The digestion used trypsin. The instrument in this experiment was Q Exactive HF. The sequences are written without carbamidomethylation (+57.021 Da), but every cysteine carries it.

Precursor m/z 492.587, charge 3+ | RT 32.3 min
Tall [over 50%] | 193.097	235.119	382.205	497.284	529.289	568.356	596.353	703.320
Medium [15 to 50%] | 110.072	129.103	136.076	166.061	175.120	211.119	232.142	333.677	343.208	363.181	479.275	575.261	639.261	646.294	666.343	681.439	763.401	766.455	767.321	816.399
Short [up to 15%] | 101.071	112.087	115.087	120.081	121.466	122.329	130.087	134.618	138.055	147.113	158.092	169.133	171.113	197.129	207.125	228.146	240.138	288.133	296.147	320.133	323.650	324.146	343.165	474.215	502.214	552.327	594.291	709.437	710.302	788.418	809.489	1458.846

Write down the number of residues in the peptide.
It contains 14 residues.

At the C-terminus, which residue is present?
R, that is, arginine.

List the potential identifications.
ARPATVLGAM(+15.99)EMGR
How sure: near certain

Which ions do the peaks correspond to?
y1 (175.12), y2 (232.14), y3 (363.18), y5 (639.26), y5++ (320.13), y6 (710.30), y7 (767.32), b2 (228.15), b5 (497.28), b6 (596.35), b7 (709.44), b8 (766.46), y1-NH3 (158.09), y4-H2O (474.22), y5-CH4SO (575.26), y5-CH4SO++ (288.13), y6-CH4SO (646.29), y7-CH4SO (703.32), y8-CH4SO (816.40), b2-NH3 (211.12), b5-H2O (479.28), b5-H2O++ (240.14), a6 (568.36), a7 (681.44), imm R-NH3 (112.09)